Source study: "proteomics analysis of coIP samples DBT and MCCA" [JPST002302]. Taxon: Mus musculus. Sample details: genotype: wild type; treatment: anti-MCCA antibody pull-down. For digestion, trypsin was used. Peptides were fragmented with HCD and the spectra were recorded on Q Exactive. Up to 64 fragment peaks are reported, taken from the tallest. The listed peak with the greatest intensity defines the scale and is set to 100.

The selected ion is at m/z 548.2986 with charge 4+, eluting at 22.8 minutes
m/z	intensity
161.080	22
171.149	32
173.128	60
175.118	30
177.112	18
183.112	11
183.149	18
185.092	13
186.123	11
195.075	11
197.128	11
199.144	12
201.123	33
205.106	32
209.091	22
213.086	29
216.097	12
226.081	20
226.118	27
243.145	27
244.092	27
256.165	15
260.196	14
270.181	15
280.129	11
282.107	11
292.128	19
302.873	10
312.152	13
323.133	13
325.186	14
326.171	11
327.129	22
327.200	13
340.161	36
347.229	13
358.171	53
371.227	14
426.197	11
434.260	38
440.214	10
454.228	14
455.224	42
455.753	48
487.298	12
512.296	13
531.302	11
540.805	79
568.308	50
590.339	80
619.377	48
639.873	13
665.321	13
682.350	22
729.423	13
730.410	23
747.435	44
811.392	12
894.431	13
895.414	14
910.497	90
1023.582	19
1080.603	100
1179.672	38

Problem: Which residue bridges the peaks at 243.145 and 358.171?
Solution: The two peaks differ by 115.026; this matches aspartate (D), residue mass 115.027.

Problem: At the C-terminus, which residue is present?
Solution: That is lysine (K).

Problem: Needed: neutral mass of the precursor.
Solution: 2189.165 Da, found by subtracting 1.00728 from the m/z and multiplying the difference by 4.

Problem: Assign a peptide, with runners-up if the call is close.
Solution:
#1 NKDPLNETVVGLYQK(+57.02)SSLK (90%)

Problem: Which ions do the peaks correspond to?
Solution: int VV-CO at 171.149, int TV-CO at 173.128, int TV-H2O at 183.112, int DP-CO at 185.092, int VV at 199.144, int TV at 201.123, int DP at 213.086, int NE-CO at 216.097, int NE-H2O at 226.081, b2-NH3 at 226.118, b2 at 243.145, int NE at 244.092, int VVG at 256.165, y2 at 260.196, int VGL at 270.181, int YQ at 292.128, int PLN at 325.186, int DPL at 326.171, b3-H2O at 340.161, y3 at 347.229, b3 at 358.171, y4 at 434.260, int DPLN at 440.214, int PLNE at 454.228, b4 at 455.224, y7^2 at 455.753, y8^2 at 512.296, y9^2 at 540.805, b5 at 568.308, y10^2 at 590.339, y5 at 619.377, y11^2 at 639.873, b6-NH3 at 665.321, b6 at 682.350, y6-H2O at 729.423, y6-NH3 at 730.410, y6 at 747.435, b7 at 811.392, b8-H2O at 894.431, b8-NH3 at 895.414, y7 at 910.497, y8 at 1023.582, y9 at 1080.603, y10 at 1179.672

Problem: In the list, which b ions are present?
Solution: b2, b3, b4, b5, b6 and b7.

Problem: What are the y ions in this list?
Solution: y2, y3, y4, y5, y6, y7, y8, y9, y10 and y11.